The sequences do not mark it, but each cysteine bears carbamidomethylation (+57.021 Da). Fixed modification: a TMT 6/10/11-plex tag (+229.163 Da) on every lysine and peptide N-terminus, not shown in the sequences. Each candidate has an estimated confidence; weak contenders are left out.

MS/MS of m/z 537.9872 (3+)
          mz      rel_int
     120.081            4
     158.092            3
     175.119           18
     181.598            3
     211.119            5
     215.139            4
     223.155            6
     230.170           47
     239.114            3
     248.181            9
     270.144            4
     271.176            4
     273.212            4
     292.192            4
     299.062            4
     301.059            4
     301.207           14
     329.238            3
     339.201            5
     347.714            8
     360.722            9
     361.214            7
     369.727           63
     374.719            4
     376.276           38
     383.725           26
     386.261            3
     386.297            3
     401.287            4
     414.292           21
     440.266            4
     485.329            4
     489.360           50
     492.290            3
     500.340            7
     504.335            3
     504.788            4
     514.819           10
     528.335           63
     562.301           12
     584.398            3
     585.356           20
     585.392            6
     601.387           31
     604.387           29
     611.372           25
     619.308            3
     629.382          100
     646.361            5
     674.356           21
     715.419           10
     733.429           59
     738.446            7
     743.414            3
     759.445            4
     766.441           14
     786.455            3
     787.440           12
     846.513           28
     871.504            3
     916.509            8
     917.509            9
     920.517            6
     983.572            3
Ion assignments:
376.276: y1
489.360: y2
604.387: y3
733.429: y4
846.513: y5
983.572: y6
492.290: y6²⁺
301.207: b1
414.292: b2
528.335: b3
629.382: b4
766.441: b5
383.725: b5²⁺
440.266: b6²⁺
504.788: b7²⁺
562.301: b8²⁺
715.419: y4-H2O
611.372: b4-H2O
374.719: b5-H2O²⁺
273.212: a1
386.297: a2
500.340: a3
601.387: a4
738.446: a5
211.119: internal-TH-CO
239.114: internal-TH
230.170: whole tag
Assignment: ALNTHIEDLK
Confidence: 0.99
PTMs: only the fixed ones
Theoretical neutral mass: 1610.9398 Da
Error: +0.0 ppm
Share of listed intensity explained: 68%
Backbone bonds with an ion: 9 of 9
Measured neutral mass: 1610.940 Da

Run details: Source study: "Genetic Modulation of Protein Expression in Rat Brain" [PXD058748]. Species of origin: Rattus norvegicus. Sample conditions: material: whole brain. Enzyme used for proteolysis: trypsin. Setup: Orbitrap Fusion, HCD.